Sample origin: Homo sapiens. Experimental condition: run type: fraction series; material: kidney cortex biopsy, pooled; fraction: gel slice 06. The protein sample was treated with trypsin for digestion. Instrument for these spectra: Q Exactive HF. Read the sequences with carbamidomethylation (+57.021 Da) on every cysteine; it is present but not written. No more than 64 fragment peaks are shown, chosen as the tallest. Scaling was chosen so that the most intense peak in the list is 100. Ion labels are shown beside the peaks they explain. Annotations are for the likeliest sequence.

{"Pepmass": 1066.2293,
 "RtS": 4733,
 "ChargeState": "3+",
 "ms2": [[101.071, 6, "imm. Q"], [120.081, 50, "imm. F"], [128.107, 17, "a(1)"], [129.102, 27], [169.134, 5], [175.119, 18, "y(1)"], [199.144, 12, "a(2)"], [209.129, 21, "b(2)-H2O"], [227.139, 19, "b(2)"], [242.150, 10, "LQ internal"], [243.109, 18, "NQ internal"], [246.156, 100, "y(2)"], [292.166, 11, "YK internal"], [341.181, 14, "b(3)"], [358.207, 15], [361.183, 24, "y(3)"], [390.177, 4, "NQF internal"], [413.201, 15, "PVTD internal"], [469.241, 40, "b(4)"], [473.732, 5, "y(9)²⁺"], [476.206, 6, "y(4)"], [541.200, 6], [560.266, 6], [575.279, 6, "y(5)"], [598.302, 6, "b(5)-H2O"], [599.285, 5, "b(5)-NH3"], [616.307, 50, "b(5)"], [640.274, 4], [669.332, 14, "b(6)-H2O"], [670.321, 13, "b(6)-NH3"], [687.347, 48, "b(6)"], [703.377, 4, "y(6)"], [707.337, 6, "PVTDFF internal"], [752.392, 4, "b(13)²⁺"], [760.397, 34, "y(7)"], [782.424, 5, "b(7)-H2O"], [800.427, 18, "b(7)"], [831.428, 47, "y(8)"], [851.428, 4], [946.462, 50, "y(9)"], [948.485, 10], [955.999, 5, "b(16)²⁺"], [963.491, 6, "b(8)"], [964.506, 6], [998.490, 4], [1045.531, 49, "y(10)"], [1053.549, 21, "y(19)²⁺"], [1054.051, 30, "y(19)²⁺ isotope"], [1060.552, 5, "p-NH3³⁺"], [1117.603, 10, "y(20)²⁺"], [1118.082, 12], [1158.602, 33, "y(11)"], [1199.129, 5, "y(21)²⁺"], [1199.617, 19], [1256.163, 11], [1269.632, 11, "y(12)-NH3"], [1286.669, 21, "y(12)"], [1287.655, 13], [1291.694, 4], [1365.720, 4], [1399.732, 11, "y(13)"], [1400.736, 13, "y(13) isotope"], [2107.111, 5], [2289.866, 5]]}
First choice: [Acetyl]-LANQFAIYKPVTDFFLQLVDAGKVDDAR (prob. 0.85)
Modifications: acetylation on the N-terminus | Molecular formula: C148H226N36O43 | Calculated monoisotopic mass: 3195.6605 Da | Bonds covered: 22 of 27 | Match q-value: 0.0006 | Protein: Leucine-rich PPR motif-containing protein, mitochondrial (LRPPRC, P42704) | Precursor neutral mass: 3195.666 Da | Order not shown by the fragments: L1-A2, P10-D13